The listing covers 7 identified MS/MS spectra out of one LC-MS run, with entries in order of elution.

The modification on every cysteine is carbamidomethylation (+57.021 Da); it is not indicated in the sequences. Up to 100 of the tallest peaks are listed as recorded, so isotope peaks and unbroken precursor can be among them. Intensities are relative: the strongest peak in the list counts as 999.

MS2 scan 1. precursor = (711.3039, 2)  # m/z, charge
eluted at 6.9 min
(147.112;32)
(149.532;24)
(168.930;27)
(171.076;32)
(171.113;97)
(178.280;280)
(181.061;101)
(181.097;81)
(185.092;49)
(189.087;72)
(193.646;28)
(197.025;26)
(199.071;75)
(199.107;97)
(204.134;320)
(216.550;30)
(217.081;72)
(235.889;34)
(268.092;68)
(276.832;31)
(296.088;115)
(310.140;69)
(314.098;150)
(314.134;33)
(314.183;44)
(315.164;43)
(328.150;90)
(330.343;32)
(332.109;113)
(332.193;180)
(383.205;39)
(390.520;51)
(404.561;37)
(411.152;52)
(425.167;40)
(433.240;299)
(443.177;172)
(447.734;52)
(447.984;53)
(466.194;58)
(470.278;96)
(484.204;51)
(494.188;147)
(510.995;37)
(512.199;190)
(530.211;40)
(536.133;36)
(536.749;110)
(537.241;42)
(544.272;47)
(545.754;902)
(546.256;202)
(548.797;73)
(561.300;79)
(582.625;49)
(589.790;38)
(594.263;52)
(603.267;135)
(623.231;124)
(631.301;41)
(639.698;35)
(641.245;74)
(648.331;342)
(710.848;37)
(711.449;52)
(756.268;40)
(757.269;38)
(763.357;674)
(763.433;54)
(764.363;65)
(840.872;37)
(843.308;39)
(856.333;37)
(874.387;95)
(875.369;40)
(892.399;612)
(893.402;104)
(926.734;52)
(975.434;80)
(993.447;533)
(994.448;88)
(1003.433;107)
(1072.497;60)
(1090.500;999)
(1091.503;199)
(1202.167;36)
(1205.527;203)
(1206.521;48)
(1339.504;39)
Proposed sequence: ESDPTEDSQTQGK, 0.99
Monoisotopic mass: 1420.5954 Da
Fragment annotation: y1+ 147.112 | y2+ 204.134 | y3+ 332.193 | y4+ 433.240 | y5+ 561.300 | y6+ 648.331 | y7+ 763.357 | y8+ 892.399 | y9+ 993.447 | y10+ 1090.500 | y10++ 545.754 | y11+ 1205.527 | y11++ 603.267 | b2+ 217.081 | b3+ 332.109 | b5+ 530.211 | y3-H2O+ 314.183 | y3-NH3+ 315.164 | y5-NH3+ 544.272 | y6-NH3+ 631.301 | y8-H2O+ 874.387 | y8-NH3+ 875.369 | y9-H2O+ 975.434 | y10-H2O+ 1072.497 | y10-H2O++ 536.749 | y10-NH3++ 537.241 | y11-H2O++ 594.263 | b2-H2O+ 199.071 | b3-H2O+ 314.098 | b4-H2O+ 411.152 | b5-H2O+ 512.199 | b6-H2O+ 641.245 | b7-H2O+ 756.268 | b8-H2O+ 843.308 | a2+ 189.087 | internal-PT-CO 171.113 | internal-PT-H2O 181.097 | internal-PT 199.107 | internal-PTE-H2O 310.140 | internal-DPT 314.134 | internal-PTE 328.150 | internal-DPTE 443.177 | y10++ iso1 546.256 | b7-H2O+ iso1 757.269 | y7+ iso1 764.363 | y8+ iso1 893.402 | y9+ iso1 994.448 | y10+ iso1 1091.503 | y11+ iso1 1206.521

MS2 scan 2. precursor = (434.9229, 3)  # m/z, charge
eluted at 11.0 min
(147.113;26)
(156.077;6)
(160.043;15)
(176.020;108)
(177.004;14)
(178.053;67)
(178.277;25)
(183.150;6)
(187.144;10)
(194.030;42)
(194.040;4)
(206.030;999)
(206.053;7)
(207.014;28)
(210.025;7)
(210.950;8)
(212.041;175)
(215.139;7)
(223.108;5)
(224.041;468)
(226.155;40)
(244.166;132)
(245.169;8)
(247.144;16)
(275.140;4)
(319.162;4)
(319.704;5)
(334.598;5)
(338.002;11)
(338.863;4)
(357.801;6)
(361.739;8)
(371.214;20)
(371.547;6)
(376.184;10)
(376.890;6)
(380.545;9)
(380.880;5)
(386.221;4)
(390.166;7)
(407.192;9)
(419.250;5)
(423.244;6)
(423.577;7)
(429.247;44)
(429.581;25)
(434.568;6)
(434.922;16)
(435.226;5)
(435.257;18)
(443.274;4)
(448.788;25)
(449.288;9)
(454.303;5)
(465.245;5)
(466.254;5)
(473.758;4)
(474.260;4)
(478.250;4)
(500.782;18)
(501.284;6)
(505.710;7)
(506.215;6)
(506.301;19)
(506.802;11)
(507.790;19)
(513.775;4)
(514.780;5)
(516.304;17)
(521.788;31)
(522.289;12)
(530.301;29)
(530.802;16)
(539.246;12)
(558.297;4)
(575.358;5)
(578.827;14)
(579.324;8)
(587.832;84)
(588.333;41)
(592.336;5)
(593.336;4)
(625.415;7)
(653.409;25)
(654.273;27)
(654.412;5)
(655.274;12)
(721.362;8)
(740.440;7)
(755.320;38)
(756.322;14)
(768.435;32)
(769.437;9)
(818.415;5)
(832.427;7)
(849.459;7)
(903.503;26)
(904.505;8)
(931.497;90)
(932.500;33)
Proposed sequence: KYDGRTKPIPK, 0.90
Monoisotopic mass: 1301.7456 Da
Fragment annotation: y1+ 147.113 | y2+ 244.166 | y4+ 454.303 | y8++ 448.788 | y9++ 506.301 | y10++ 587.832 | b3+ 407.192 | b6+ 721.362 | b7+ 849.459 | b8++ 473.758 | b9++ 530.301 | b10++ 578.827 | y2-H2O+ 226.155 | b2-NH3+ 275.140 | b3-NH3+ 390.166 | b7-NH3+ 832.427 | b8-NH3++ 465.245 | b9-NH3++ 521.788 | p-NH3+++ 429.247 | p+++ 434.922 | y2+ iso1 245.169 | p-NH3+++ iso1 429.581 | p+++ iso1 435.257 | y8++ iso1 449.288 | b8++ iso1 474.260 | y9++ iso1 506.802 | b9-NH3++ iso1 522.289 | b9++ iso1 530.802 | b10++ iso1 579.324 | y10++ iso1 588.333
Another precursor seems to contribute: ITDYGGDK/2 at m/z 434.71, with b2+ 215.139 | y3+ 319.162 | y4+ 376.184 | y5+ 539.246 | y6+ 654.273 | y7+ 755.320

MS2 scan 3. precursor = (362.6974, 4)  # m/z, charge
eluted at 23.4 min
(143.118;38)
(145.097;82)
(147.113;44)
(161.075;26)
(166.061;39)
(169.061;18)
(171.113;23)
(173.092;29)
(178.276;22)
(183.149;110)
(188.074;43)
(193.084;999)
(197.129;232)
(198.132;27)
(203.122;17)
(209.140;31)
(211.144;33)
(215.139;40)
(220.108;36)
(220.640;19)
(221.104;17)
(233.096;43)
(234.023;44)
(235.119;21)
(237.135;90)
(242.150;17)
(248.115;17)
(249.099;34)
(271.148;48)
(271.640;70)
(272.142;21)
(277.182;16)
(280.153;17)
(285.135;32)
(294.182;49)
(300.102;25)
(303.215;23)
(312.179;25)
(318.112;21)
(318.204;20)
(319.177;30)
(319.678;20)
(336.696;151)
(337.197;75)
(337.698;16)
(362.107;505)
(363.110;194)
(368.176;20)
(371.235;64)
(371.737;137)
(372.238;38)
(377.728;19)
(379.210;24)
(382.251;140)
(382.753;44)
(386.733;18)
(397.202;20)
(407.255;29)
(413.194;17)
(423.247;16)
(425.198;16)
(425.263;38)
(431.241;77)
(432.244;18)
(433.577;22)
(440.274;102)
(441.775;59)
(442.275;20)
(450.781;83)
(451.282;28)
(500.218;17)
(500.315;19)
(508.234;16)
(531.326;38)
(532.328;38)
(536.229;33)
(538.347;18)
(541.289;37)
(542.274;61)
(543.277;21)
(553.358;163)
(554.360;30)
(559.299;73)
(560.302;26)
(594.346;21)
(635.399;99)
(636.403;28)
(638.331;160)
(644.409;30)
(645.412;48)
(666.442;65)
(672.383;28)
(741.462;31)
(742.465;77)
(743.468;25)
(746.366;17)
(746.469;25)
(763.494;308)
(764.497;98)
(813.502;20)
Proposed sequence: MEGMVHPILHRK, 0.99
Monoisotopic mass: 1446.7588 Da
Fragment annotation: y1+ 147.113 | y2+ 303.215 | y3+ 440.274 | y3++ 220.640 | y4+ 553.358 | y4++ 277.182 | y5+ 666.442 | y6+ 763.494 | y6++ 382.251 | y7++ 450.781 | y8++ 500.315 | y10++ 594.346 | b3+ 318.112 | y3-NH3+ 423.247 | y6-NH3+ 746.469 | b3-H2O+ 300.102 | a2+ 233.096 | internal-MVH 368.176 | internal-LHR 407.255 | internal-GMVH 425.198 | y6++ iso1 382.753 | y7++ iso1 451.282 | y4+ iso1 554.360 | y6+ iso1 764.497

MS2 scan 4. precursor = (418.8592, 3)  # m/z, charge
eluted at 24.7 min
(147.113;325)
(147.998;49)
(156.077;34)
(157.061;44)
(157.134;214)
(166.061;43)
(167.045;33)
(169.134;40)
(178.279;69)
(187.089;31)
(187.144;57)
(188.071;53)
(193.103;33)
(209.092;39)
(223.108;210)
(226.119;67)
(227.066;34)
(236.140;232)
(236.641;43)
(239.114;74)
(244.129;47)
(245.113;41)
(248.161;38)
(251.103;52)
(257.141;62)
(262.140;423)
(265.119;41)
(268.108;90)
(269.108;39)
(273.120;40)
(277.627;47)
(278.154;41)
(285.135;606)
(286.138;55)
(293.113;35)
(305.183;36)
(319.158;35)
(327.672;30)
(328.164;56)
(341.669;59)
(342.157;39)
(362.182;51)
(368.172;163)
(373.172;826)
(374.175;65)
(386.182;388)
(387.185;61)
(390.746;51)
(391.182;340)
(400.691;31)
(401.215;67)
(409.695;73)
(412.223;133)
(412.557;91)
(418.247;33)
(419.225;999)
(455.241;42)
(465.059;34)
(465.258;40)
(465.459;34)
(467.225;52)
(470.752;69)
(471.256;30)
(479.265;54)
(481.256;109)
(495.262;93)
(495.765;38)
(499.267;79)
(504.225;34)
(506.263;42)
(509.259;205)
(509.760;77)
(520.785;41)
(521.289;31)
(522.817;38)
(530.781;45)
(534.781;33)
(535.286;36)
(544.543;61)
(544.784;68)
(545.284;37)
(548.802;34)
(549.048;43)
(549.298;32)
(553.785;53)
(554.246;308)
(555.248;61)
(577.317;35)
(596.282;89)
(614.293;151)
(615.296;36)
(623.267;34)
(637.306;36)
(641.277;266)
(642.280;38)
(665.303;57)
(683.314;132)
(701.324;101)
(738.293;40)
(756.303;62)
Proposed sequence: FHTLDSYEDK, 0.99
Monoisotopic mass: 1253.5564 Da
Fragment annotation: y1+ 147.113 | y2+ 262.140 | y3+ 391.182 | y4+ 554.246 | y4++ 277.627 | y5+ 641.277 | y6+ 756.303 | b2+ 285.135 | b3+ 386.182 | b4+ 499.267 | b5+ 614.293 | b6+ 701.324 | y2-H2O+ 244.129 | y2-NH3+ 245.113 | y3-H2O+ 373.172 | y3-H2O++ 187.089 | y5-H2O+ 623.267 | y6-H2O+ 738.293 | b3-H2O+ 368.172 | b4-H2O+ 481.256 | b5-H2O+ 596.282 | b6-H2O+ 683.314 | b6-H2O++ 342.157 | a2+ 257.141 | internal-SY-CO 223.108 | internal-HT 239.114 | internal-SY 251.103 | internal-YE-CO 265.119 | internal-YE 293.113 | internal-HTLD 467.225 | b2+ iso1 286.138 | y3-H2O+ iso1 374.175 | b3+ iso1 387.185 | y4+ iso1 555.248 | b5+ iso1 615.296 | y5+ iso1 642.280

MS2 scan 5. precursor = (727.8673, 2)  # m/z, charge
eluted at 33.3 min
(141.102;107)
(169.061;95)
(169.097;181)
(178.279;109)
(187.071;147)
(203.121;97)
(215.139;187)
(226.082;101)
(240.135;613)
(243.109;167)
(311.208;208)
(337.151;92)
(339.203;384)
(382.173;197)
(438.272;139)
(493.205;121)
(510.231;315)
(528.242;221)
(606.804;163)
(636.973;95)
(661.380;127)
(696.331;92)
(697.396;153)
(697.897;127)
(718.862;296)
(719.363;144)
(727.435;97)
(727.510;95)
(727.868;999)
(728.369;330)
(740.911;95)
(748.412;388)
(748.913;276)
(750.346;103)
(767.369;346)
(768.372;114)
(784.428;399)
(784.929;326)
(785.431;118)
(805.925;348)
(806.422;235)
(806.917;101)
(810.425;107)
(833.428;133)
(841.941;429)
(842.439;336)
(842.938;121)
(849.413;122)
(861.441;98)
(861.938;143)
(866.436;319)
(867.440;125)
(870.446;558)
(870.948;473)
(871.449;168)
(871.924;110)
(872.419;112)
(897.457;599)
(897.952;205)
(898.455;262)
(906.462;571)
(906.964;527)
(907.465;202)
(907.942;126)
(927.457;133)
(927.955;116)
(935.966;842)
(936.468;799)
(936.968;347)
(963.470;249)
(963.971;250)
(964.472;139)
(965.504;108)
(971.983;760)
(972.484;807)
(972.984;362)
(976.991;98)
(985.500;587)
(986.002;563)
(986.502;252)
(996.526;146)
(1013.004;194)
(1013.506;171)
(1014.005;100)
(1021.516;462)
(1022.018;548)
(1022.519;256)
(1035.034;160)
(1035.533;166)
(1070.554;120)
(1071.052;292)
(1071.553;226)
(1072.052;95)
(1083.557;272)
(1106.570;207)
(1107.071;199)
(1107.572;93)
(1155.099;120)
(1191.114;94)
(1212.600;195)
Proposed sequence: ELESVSSFRSWK, 0.90
Monoisotopic mass: 1453.7201 Da
Fragment annotation: y6+ 810.425 | y7+ 897.457 | y8+ 996.526 | y9+ 1083.557 | y10+ 1212.600 | y10++ 606.804 | a2+ 215.139 | p-H2O++ 718.862 | p++ 727.868 | p-H2O++ iso1 719.363 | p++ iso1 728.369 | y7+ iso1 898.455

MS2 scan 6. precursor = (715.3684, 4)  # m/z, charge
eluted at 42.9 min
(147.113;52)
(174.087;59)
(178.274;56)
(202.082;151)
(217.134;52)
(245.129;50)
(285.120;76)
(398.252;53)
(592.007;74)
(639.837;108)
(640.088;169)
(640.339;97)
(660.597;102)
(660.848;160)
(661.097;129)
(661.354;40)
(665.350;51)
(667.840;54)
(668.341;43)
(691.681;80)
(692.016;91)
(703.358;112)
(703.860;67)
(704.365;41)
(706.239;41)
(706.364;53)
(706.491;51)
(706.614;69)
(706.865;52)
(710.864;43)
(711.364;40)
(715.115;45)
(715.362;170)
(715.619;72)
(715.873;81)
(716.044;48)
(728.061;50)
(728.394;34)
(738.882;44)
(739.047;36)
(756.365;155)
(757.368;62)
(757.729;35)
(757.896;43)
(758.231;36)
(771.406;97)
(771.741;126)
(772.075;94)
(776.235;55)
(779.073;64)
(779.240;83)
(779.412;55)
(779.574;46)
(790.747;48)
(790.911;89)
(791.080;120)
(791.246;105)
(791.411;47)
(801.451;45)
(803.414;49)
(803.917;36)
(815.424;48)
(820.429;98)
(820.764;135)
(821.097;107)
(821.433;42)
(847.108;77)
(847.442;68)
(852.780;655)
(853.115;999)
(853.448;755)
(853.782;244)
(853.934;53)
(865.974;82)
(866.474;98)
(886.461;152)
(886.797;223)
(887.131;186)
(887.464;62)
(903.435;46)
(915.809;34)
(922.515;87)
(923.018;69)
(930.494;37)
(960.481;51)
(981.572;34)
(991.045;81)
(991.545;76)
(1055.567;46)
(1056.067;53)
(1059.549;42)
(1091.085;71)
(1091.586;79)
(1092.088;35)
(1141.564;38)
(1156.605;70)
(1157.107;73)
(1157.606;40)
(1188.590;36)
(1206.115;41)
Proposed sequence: NSTPFMAEHLEETLSAVTNNRQLKK, 0.99
Monoisotopic mass: 2857.4392 Da
Fragment annotation: y1+ 147.113 | y14++ 801.451 | y15++ 865.974 | y16++ 922.515 | y17++ 991.045 | y18++ 1055.567 | y19++ 1091.085 | y20++ 1156.605 | y20+++ 771.406 | y21+++ 820.429 | y22+++ 852.780 | y22++++ 639.837 | y23+++ 886.461 | b2+ 202.082 | b3-H2O+ 285.120 | a2+ 174.087 | p-H2O++++ 710.864 | internal-RQL 398.252 | y22++++ iso1 640.088 | y22++++ iso2 640.339 | y20+++ iso1 771.741 | y20+++ iso2 772.075 | y21+++ iso1 820.764 | y21+++ iso2 821.097 | y21+++ iso3 821.433 | y22+++ iso1 853.115 | y22+++ iso2 853.448 | y22+++ iso3 853.782 | y15++ iso1 866.474 | y23+++ iso1 886.797 | y23+++ iso2 887.131 | y23+++ iso3 887.464 | y16++ iso1 923.018 | y17++ iso1 991.545 | y18++ iso1 1056.067 | y19++ iso1 1091.586 | y19++ iso2 1092.088 | y20++ iso1 1157.107 | y20++ iso2 1157.606

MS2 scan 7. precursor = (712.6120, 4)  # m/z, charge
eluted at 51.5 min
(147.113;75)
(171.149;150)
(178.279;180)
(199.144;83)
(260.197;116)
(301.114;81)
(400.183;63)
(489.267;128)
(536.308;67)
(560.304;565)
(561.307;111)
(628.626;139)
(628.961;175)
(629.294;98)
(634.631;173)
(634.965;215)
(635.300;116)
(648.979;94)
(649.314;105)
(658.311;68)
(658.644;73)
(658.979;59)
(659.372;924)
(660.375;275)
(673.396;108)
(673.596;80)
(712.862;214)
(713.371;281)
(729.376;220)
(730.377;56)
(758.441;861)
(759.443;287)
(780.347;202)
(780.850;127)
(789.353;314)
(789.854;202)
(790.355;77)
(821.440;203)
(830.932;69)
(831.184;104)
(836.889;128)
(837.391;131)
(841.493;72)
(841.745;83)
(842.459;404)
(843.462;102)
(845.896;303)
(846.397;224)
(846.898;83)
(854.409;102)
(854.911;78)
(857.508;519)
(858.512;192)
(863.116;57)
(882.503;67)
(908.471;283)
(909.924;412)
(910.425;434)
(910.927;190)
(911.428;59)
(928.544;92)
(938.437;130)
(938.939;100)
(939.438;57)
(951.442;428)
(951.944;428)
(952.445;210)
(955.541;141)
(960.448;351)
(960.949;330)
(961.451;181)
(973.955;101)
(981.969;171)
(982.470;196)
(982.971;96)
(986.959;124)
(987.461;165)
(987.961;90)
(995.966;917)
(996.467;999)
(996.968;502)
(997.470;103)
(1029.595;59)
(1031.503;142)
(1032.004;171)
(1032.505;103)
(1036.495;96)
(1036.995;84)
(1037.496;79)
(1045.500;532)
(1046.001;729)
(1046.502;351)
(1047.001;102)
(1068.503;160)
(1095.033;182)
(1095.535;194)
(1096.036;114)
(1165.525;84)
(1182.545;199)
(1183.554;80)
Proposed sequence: EETEEWRRFQADLQTAVVVANDIK, 0.99
Monoisotopic mass: 2846.4199 Da
Fragment annotation: y1+ 147.113 | y2+ 260.197 | y4+ 489.267 | y5+ 560.304 | y6+ 659.372 | y7+ 758.441 | y8+ 857.508 | y9+ 928.544 | y10+ 1029.595 | b12++ 789.353 | b13++ 845.896 | b14++ 909.924 | b15++ 960.448 | b16++ 995.966 | b17++ 1045.500 | b18++ 1095.033 | b12-H2O++ 780.347 | b13-H2O++ 836.889 | b15-H2O++ 951.442 | b16-H2O++ 986.959 | b16-NH3++ 987.461 | b17-H2O++ 1036.495 | internal-VV-CO 171.149 | internal-VV 199.144 | internal-AND 301.114 | internal-VAND 400.183 | y5+ iso1 561.307 | y6+ iso1 660.375 | y7+ iso1 759.443 | b12-H2O++ iso1 780.850 | b12++ iso1 789.854 | b12++ iso2 790.355 | b13-H2O++ iso1 837.391 | b13++ iso1 846.397 | b13++ iso2 846.898 | y8+ iso1 858.512 | b14++ iso1 910.425 | b14++ iso2 910.927 | b14++ iso3 911.428 | b15-H2O++ iso1 951.944 | b15-H2O++ iso2 952.445 | b15++ iso1 960.949 | b15++ iso2 961.451 | b16-NH3++ iso1 987.961 | b16++ iso1 996.467 | b16++ iso2 996.968 | b16++ iso3 997.470 | b17-H2O++ iso1 1036.995 | b17-H2O++ iso2 1037.496 | b17++ iso1 1046.001 | b17++ iso2 1046.502 | b17++ iso3 1047.001 | b18++ iso1 1095.535 | b18++ iso2 1096.036
Another precursor seems to contribute: MIHSLFLINCSGDIFLEK/3 at m/z 713.03, with y4+ 536.308 | b6+ 729.376 | y7+ 821.440 | b7+ 842.459 | y8+ 908.471 | b8+ 955.541 | y9+ 1068.503 | y10+ 1182.545

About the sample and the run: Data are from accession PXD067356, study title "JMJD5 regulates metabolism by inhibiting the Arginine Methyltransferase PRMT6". Species in the dataset: Homo sapiens and Mus musculus. Conditions of this sample: genotype: JMJD5 catalytically dead mutant. The protease here was trypsin. Fragmentation by HCD; spectra measured on Orbitrap Fusion Lumos.